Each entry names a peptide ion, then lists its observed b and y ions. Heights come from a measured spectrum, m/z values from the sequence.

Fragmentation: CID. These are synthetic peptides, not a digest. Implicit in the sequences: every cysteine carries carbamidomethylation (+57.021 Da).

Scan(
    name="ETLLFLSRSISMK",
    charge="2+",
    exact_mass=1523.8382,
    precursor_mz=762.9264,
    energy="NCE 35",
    peak_mz=[1068.587, 921.519, 698.405, 1160.667, 808.435, 1378.740, 1247.699, 717.418, 365.185, 721.403, 1181.671, 591.339, 344.182, 534.797, 565.301, 960.551, 689.874, 604.334, 1047.583, 457.266, 278.153, 478.269, 461.263, 624.353, 1294.755, 1395.803, 524.295, 804.450, 361.205, 231.098],
    rel=[999, 756, 712, 663, 645, 412, 381, 336, 329, 297, 268, 264, 193, 171, 167, 163, 159, 151, 135, 111, 92, 75, 62, 61, 52, 43, 38, 34, 21, 10],
    annotation=["y9", "y8", "y12++", "b10", "y7", "b12", "b11", "b6", "y3", "y6", "y10", "y10++", "b3", "y9++", "y5", "b8", "b12++", "b5", "b9", "b4", "y2", "y4", "y8++", "b11++", "y11", "y12", "b9++", "b7", "y6++", "b2"]
)

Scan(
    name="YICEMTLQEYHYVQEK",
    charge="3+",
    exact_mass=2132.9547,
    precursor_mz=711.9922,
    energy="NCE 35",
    peak_mz=[929.411, 849.396, 784.874, 668.830, 277.155, 985.953, 437.185, 612.288, 697.268, 566.228, 548.259, 911.400, 666.346, 798.316, 1095.510, 719.354, 483.738, 966.468, 803.405, 503.282, 1223.569, 1039.459, 404.214, 994.432, 276.155, 816.347, 1437.701, 402.206, 1168.501, 1336.653, 1730.755, 1331.565, 1468.624],
    rel=[999, 141, 73, 36, 34, 23, 21, 19, 10, 9, 9, 8, 8, 7, 7, 7, 6, 5, 5, 5, 4, 4, 3, 2, 1, 1, 1, 1, 1, 1, 1, 1, 1],
    annotation=["y14++", "y13++", "y12++", "y10++", "b2", "y15++", "b3", "y9++", "b5", "b4", "y8++", "b7", "y5", "b6", "y8", "y11++", "y7++", "y7", "y6", "y4", "y9", "b8", "y3", "b15++", "y2", "b12++", "y11", "y6++", "b9", "y10", "b13", "b10", "b11"]
)

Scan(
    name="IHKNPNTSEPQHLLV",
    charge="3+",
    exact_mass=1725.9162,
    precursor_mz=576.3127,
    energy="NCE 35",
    peak_mz=[738.894, 805.426, 805.432, 748.884, 692.342, 511.257, 706.425, 623.812, 251.150, 446.735, 231.170, 807.423, 922.499, 481.313, 353.716, 835.467, 344.254, 674.846, 617.825, 1021.506, 403.219, 1023.547, 559.783, 590.341, 352.696, 609.372, 704.384, 461.753, 379.245, 1246.617, 295.674, 418.237, 892.464, 1234.643, 190.126, 1118.559, 1348.686, 1137.590, 241.160, 247.148, 569.299],
    rel=[999, 577, 577, 534, 467, 432, 424, 369, 264, 126, 115, 102, 94, 74, 70, 63, 57, 57, 54, 48, 43, 38, 35, 32, 31, 29, 28, 23, 21, 20, 18, 18, 14, 11, 6, 6, 5, 2, 1, 1, 1],
    annotation=["y13++", "b14++", "b7", "b13++", "b12++", "b9++", "y6", "b11++", "b2", "b8++", "y2", "y14++", "y8", "y4", "y6++", "y7", "y3", "y12++", "y11++", "b9", "b7++", "y9", "b10++", "b5", "b6++", "y5", "b6", "y8++", "b3", "b11", "b5++", "y7++", "b8", "y11", "b3++", "b10", "y12", "y10", "y4++", "b4++", "y10++"]
)

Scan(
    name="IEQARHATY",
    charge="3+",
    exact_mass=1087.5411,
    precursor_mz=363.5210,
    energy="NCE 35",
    peak_mz=[488.236, 454.241, 423.714, 182.081, 354.166, 403.717, 243.134, 283.129, 491.225, 371.193, 718.363, 647.326, 598.331, 735.390, 442.230],
    rel=[999, 973, 337, 295, 151, 145, 105, 46, 19, 10, 8, 8, 8, 6, 3],
    annotation=["y8++", "b8++", "y7++", "y1", "y3", "b7++", "b2", "y2", "y4", "b3", "y6", "y5", "b5", "b6", "b4"]
)

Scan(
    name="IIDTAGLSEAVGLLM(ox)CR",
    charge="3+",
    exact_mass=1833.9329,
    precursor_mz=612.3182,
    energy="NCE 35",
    peak_mz=[595.269, 482.185, 765.375, 804.890, 335.150, 576.281, 684.393, 971.504, 1127.594, 383.191, 708.353, 747.376, 864.443, 661.334, 227.175, 571.309, 1240.678, 514.287, 298.138, 432.725, 861.432, 1070.573, 342.202, 771.425, 532.765, 468.244, 900.467, 354.680, 696.852, 443.250, 935.480, 632.823, 1064.523, 175.119, 1151.555, 1353.762, 1264.639, 1500.798],
    rel=[999, 650, 580, 563, 247, 245, 240, 209, 175, 172, 161, 130, 113, 111, 94, 91, 86, 84, 78, 69, 68, 67, 59, 54, 54, 49, 48, 44, 40, 33, 26, 24, 21, 14, 10, 5, 1, 1],
    annotation=["y4", "y3", "y6", "y15++", "y2", "y10++", "b7", "b10", "b12", "y6++", "y5", "y14++", "y7", "y12++", "b2", "b6", "b13", "b5", "y4++", "y7++", "y16++", "b11", "b3", "b8", "y9++", "y8++", "b9", "y5++", "y13++", "b4", "y8", "y11++", "y9", "y1", "y10", "b14", "y11", "b15"]
)